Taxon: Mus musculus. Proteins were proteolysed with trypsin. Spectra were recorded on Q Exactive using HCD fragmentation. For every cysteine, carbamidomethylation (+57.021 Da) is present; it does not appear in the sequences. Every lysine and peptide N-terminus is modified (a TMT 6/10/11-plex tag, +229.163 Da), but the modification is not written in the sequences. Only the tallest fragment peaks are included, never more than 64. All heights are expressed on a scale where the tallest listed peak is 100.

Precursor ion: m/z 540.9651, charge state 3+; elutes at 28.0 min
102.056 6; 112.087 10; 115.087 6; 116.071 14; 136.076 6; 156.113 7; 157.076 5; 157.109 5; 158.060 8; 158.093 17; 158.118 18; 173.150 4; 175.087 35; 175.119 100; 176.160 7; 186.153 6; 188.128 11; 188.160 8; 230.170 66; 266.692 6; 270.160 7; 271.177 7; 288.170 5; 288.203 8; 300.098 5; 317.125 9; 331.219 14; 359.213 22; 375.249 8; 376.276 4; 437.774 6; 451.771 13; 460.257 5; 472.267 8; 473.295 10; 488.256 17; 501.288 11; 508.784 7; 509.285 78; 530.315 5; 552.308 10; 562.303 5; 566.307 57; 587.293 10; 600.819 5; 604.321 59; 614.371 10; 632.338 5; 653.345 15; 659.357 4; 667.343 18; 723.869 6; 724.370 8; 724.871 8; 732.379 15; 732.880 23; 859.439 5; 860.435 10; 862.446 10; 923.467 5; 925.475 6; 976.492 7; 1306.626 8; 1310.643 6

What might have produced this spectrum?
EEGKDNW[+15.9949]IR (fairly confident, 90%)

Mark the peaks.
102.06 is Imm-E | 112.09 is Imm-R-NH3 | 157.11 is y1-H2O | 158.09 is y1-NH3 | 175.12 is y1 | 230.17 is intact tag | 271.18 is y2-NH3 | 288.20 is y2 | 317.13 is internal NW[+15.9949] | 331.22 is a1 | 359.21 is b1 | 451.77 is b4^2 | 460.26 is a2 | 472.27 is y3-H2O | 473.30 is internal KD | 488.26 is b2 | 509.29 is b5^2 | 530.32 is internal GKD | 566.31 is b6^2 | 587.29 is y4-NH3 | 604.32 is y4 | 659.36 is internal EGKD | 667.34 is b7^2

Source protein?
Titin (Ttn, A2ASS6), residues 15121 to 15129.